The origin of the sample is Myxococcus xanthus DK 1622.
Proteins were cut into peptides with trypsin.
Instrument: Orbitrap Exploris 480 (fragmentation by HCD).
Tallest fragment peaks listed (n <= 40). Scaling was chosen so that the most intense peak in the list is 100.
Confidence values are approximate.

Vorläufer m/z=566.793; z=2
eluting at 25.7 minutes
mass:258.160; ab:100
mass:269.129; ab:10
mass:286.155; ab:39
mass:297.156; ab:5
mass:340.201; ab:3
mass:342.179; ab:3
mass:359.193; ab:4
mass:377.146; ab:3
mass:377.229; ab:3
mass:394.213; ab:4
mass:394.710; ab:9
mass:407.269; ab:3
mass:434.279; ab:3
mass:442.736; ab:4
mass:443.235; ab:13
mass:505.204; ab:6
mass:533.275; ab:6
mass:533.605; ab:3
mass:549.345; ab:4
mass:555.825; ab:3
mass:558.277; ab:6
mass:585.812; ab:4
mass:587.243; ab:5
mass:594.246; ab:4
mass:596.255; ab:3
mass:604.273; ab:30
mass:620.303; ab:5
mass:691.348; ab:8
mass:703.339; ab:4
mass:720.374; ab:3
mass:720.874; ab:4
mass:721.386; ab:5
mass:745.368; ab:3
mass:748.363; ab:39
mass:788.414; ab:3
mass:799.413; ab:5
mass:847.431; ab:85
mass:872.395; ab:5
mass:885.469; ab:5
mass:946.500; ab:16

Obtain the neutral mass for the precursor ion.
1131.571 Da; that is (m/z − 1.00728) times 2.

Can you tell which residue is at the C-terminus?
K, that is, lysine.

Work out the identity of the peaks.
a2 258.160
b2 286.155
int. VGAN 342.179
y3 359.193
int. NFD 377.146
parent-NH3(2+) 558.277
y5 620.303
y6 691.348
y7 748.363
y8 847.431
b8-NH3 872.395
y9 946.500

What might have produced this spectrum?
WVVGANFDPK
Certainty: high, 99%

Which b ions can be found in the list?
b2.

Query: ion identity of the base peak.
The signal at m/z 258.160 is annotated a2: the first 2 residues (WV), charge 1+, minus CO.

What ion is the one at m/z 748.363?
m/z 748.363 is identified as y7, representing the last 7 residues (GANFDPK), charge 1+.